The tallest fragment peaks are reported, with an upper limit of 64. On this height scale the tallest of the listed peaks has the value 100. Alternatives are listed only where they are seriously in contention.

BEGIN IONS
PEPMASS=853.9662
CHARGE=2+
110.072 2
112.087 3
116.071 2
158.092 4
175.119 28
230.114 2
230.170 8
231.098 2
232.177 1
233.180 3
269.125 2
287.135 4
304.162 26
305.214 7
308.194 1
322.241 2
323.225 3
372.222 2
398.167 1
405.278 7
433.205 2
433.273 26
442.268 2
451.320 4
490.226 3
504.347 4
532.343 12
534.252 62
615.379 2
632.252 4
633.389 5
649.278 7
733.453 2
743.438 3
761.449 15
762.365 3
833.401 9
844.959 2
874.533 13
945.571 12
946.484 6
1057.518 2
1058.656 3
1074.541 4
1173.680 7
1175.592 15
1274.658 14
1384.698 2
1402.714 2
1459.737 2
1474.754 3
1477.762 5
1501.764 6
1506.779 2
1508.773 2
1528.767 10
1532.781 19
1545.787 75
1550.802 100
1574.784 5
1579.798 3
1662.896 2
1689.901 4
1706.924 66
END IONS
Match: (tmtpro)-QVTQLAIDTEER
Assignment confidence: 99%
Not ruled out: nothing close
Elemental formula: C66[13C]7H124N18[15N]2O26
Backbone bonds with an ion: 11 of 11
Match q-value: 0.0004
Protein's organism: Homo sapiens
Order taken from the database: none
Peaks accounted for: imm. R-NH3 at 112.087; y(1)-NH3 at 158.092; y(1) at 175.119; int(TQ) at 230.114; int(TE) at 231.098; y(2)-NH3 at 287.135; y(2) at 304.162; tag ion at 305.214; a(1) at 405.278; y(3) at 433.205; b(1) at 433.273; int(VTQL) at 442.268; a(2) at 504.347; b(2) at 532.343; y(4) at 534.252; b(3)-H2O at 615.379; y(5)-NH3 at 632.252; b(3) at 633.389; y(5) at 649.278; a(4) at 733.453; b(4)-H2O at 743.438; b(4) at 761.449; y(6) at 762.365; y(7) at 833.401; precursor-H2O^2 at 844.959; b(5) at 874.533; b(6) at 945.571; y(8) at 946.484; y(9)-NH3 at 1057.518; b(7) at 1058.656; y(9) at 1074.541; b(8) at 1173.680; y(10) at 1175.592; y(11) at 1274.658; precursor at 1706.924

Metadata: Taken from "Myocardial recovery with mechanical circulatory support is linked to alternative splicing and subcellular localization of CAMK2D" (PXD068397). The specimen is from Homo sapiens. Proteolysis: trypsin. Source instrument: Q Exactive HF-X. Fragments with a clear isotope pattern were recalculated as singly charged ions.